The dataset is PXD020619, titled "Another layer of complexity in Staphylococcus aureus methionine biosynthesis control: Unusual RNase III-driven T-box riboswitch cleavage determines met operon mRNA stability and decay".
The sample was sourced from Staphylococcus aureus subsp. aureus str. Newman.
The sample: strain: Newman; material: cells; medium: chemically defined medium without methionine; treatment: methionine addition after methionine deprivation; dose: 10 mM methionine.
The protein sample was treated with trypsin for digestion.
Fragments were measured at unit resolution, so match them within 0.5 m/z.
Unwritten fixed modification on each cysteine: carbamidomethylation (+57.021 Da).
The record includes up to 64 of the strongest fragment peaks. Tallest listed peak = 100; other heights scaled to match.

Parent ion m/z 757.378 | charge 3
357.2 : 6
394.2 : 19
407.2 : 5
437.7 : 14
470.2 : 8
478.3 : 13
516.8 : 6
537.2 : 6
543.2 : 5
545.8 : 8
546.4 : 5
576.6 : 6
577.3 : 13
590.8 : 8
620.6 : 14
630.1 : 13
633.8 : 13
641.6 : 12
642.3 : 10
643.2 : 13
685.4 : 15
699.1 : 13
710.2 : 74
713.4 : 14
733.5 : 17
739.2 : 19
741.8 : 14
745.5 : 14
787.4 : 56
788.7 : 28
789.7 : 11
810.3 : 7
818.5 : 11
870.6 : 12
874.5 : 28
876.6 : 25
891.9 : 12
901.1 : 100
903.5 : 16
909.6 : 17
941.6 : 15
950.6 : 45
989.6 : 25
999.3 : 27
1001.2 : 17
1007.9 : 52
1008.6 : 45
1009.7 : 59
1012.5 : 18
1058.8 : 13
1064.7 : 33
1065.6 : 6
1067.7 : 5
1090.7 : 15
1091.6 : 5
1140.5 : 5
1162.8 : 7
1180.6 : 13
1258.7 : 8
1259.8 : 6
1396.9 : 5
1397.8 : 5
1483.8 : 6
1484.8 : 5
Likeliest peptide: AAIDVFEHEPATDSPLVAHDK(+8.01)
Match confidence: 99%
Other candidates: none close
Modified residues: a heavy SILAC label on K21
Formula: C94[13C]6H152N24[15N]2O34
Intensity explained: 63%
Bonds covered: 14 of 20
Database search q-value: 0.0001
Protein: D-3-phosphoglycerate dehydrogenase (serA, A0A0H3KDB7)
Species: Staphylococcus aureus
Measured neutral mass: 2269.112 Da
Order not shown by the fragments: F6-E9, P10-A11, P15-L16
Matched peaks:
357.2 : 6 unassigned
394.2 : 19 y(7)++
407.2 : 5 y(3)
437.7 : 14 y(8)++
470.2 : 8 b(5)
478.3 : 13 y(4)
516.8 : 6 unassigned
537.2 : 6 unassigned
543.2 : 5 unassigned
545.8 : 8 y(10)++
546.4 : 5 unassigned
576.6 : 6 unassigned
577.3 : 13 y(5)
590.8 : 8 b(11)++
620.6 : 14 unassigned
630.1 : 13 y(12)++
633.8 : 13 unassigned
641.6 : 12 b(12)++
642.3 : 10 unassigned
643.2 : 13 unassigned
685.4 : 15 y(13)-H2O++
699.1 : 13 b(13)++
710.2 : 74 y(19)+++
713.4 : 14 unassigned
733.5 : 17 b(14)-H2O++
739.2 : 19 unassigned
741.8 : 14 unassigned
745.5 : 14 unassigned
787.4 : 56 y(7)
788.7 : 28 unassigned
789.7 : 11 unassigned
810.3 : 7 unassigned
818.5 : 11 y(15)-H2O++
870.6 : 12 unassigned
874.5 : 28 y(8)
876.6 : 25 unassigned
891.9 : 12 y(16)-H2O++
901.1 : 100 y(16)++
903.5 : 16 unassigned
909.6 : 17 unassigned
941.6 : 15 y(17)-H2O++
950.6 : 45 y(17)++
989.6 : 25 y(9)
999.3 : 27 unassigned
1001.2 : 17 b(19)++
1007.9 : 52 y(18)++
1008.6 : 45 unassigned
1009.7 : 59 unassigned
1012.5 : 18 b(9)
1058.8 : 13 b(20)++
1064.7 : 33 y(19)++
1065.6 : 6 unassigned
1067.7 : 5 unassigned
1090.7 : 15 y(10)
1091.6 : 5 y(10) isotope
1140.5 : 5 unassigned
1162.8 : 7 unassigned
1180.6 : 13 b(11)
1258.7 : 8 y(12)
1259.8 : 6 y(12) isotope
1396.9 : 5 unassigned
1397.8 : 5 unassigned
1483.8 : 6 b(14)
1484.8 : 5 b(14) isotope